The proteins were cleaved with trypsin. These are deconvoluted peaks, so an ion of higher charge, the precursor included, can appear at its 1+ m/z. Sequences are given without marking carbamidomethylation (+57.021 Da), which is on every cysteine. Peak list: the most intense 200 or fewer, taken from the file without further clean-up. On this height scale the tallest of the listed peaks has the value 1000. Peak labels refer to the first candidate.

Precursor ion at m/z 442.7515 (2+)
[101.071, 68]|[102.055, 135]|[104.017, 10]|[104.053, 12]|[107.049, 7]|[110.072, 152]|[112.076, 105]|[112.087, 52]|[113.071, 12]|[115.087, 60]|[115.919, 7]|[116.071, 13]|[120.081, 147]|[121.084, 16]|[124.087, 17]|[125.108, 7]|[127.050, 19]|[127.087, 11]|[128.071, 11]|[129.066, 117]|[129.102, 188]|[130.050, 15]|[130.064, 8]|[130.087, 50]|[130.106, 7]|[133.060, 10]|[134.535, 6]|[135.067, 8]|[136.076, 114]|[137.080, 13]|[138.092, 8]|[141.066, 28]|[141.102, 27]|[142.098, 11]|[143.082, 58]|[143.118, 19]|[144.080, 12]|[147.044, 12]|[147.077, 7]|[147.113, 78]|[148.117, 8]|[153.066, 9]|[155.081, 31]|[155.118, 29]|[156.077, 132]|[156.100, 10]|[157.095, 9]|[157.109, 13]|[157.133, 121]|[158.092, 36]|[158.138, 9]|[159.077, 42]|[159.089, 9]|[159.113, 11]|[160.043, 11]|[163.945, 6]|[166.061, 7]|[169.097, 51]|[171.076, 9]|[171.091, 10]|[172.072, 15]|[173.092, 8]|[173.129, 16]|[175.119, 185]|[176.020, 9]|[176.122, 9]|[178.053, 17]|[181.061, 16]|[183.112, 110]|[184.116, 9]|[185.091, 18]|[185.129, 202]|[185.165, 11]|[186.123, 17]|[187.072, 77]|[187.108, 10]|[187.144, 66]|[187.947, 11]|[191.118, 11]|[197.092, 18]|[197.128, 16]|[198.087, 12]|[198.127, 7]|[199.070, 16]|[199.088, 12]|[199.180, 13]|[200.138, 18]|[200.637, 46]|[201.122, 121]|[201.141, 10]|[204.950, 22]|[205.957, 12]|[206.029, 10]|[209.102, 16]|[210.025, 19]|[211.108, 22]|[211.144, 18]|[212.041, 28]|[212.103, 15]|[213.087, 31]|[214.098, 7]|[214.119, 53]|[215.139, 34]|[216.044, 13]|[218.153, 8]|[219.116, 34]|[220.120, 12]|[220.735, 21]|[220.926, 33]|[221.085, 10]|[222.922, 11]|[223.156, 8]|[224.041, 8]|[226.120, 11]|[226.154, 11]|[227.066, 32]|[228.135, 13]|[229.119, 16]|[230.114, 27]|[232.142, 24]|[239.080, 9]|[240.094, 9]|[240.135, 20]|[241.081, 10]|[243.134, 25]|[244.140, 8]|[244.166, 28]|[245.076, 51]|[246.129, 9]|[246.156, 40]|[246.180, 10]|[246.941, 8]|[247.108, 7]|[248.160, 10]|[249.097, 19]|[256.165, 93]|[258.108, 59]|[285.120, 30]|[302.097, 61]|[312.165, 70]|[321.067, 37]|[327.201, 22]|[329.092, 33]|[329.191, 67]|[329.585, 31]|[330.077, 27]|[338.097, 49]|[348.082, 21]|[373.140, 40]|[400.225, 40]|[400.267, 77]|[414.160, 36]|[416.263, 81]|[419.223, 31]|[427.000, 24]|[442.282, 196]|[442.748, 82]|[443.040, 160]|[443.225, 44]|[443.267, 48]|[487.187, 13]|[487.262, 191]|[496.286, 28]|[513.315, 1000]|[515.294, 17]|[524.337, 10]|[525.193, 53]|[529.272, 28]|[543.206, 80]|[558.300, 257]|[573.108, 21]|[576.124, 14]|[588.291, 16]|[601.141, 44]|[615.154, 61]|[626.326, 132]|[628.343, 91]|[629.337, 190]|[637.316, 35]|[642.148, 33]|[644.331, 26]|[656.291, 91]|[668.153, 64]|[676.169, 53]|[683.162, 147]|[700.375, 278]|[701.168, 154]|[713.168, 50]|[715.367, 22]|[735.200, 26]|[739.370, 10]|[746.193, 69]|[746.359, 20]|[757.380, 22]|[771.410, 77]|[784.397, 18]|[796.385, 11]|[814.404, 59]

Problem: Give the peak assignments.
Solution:
y1+ +R 175.12
y2+ +G 232.14
y3+ +P 329.19
y4+ +A 400.23
y5+ +S 487.26
y6+ +A 558.30
y7+ +A 629.34
y8+ +A 700.38
y9+ +A 771.41
b2+ +LA 185.13
b3+ +A 256.17
b4+ +A 327.20
y1-H2O+ 157.11
y1-NH3+ 158.09
y3-NH3+ 312.17
a2+ 157.13
precursor++ 442.75
internal AAS-H2O 212.10
internal AAA 214.12
internal APG 226.12
internal AAS 230.11
immonium R-NH3 112.09
a2+ 13C 158.14
y1+ 13C 176.12

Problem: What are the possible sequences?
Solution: LAAAASAPGR
Estimated probability: 0.99
Close rivals: none close

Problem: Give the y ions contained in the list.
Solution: y1, y2, y3, y4, y5, y6, y7, y8 and y9.

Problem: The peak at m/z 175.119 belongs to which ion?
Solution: mz=175.119; ion=y1+; description=the last residue (R), charge 1+

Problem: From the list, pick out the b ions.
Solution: b2, b3 and b4.